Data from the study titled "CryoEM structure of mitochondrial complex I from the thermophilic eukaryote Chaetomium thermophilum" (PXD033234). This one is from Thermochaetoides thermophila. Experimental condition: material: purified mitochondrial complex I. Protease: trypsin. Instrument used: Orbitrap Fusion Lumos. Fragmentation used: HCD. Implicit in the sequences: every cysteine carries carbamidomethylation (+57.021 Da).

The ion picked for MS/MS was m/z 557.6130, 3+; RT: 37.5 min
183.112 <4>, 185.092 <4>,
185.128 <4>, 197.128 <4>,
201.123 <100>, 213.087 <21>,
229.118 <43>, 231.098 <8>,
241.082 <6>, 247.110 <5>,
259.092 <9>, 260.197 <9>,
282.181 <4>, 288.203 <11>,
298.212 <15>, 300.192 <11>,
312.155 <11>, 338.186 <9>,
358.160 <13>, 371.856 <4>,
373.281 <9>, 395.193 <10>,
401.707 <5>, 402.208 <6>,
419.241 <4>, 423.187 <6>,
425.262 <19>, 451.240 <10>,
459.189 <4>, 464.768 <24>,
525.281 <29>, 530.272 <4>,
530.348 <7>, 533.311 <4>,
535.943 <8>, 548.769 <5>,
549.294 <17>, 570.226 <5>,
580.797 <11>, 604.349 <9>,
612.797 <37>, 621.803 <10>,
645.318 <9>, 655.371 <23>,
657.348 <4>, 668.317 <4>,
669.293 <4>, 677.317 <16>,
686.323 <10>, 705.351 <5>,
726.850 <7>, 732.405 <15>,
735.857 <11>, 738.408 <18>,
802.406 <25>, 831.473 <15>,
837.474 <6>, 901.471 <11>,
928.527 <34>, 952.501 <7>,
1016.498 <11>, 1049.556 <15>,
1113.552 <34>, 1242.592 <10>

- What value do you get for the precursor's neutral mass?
  Neutral mass = 3 × (m/z − 1.00728) = 1669.817 Da.

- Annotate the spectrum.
  - y2, 288.203
- y3, 425.262
- y5, 655.371
- y6, 802.406
- y6²⁺, 401.707
- y7, 901.471
- y7²⁺, 451.240
- y8, 1016.498
- y9, 1113.552
- y10, 1242.592
- y10²⁺, 621.803
- y11²⁺, 686.323
- y12²⁺, 735.857
- b2, 201.123
- b3, 300.192
- y6-CH4SO, 738.408
- y7-CH4SO, 837.474
- y7-CH4SO²⁺, 419.241
- y8-CH4SO, 952.501
- y9-CH4SO, 1049.556
- y9-NH3²⁺, 548.769
- y10-H2O²⁺, 612.797
- y11-H2O²⁺, 677.317
- y12-H2O²⁺, 726.850
- b2-H2O, 183.112
- b3-H2O, 282.181
- internal PD-CO, 185.092
- internal PD, 213.087
- internal VE, 229.118
- internal EE-CO, 231.098
- internal EE-H2O, 241.082
- internal VM(ox), 247.110
- internal EE, 259.092
- internal PDV, 312.155
- internal VEE, 358.160
- internal PDVM(ox), 459.189

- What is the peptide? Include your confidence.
  1. SIVEEPDVM(ox)VMHLR	probable

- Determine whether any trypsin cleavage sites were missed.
  No.

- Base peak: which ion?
  For m/z 201.123, the assignment is b2: the first 2 residues (SI), charge 1+.

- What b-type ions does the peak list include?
  b2 and b3.